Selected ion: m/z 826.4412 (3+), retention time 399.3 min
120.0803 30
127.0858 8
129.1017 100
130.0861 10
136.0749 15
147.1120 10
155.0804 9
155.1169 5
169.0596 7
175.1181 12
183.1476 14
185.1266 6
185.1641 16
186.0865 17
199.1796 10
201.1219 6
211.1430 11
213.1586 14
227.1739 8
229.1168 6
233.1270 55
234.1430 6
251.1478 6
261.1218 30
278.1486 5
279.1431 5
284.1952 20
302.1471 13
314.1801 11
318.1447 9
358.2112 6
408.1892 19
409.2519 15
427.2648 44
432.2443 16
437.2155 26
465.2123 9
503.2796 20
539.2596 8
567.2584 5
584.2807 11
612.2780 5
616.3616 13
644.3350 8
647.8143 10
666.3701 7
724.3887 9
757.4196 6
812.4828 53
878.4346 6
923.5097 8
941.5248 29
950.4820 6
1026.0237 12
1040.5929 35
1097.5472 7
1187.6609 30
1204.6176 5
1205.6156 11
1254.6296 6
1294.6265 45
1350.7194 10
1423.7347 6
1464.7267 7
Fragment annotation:
y1 +R: 175.1181
y11: 1294.6265
y11 2+: 647.8143
y13 +GL: 1464.7267
y19 2+: 1026.0237
b2 +GQ: 186.0865
b3 +K: 314.1801
b4 +I: 427.2648
b2-NH3: 169.0596
b4-H2O: 409.2519
b15-H2O 2+: 757.4196
internal PIF: 358.2112
F immonium: 120.0803
First choice: GQKIPIFSAAGLPHNDIAAQIC(cam)R, probability 0.90
Mods: carbamidomethylation on C22 | Molecular formula: C109H177N33O31S | Cleavages seen: 6 of 22 | Protein match: Vacuolar proton pump subunit B (TRIADDRAFT_32492, B3SAY3) | Precursor neutral mass: 2476.302 Da | Order taken from the database: G1-Q2, P5-A10, G11-L12, P13-C22

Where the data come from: Biological source: Trichoplax sp. H2. Experimental condition: material: whole animals. The digest was prepared with trypsin. Mass spectrometer Q Exactive, fragmentation HCD.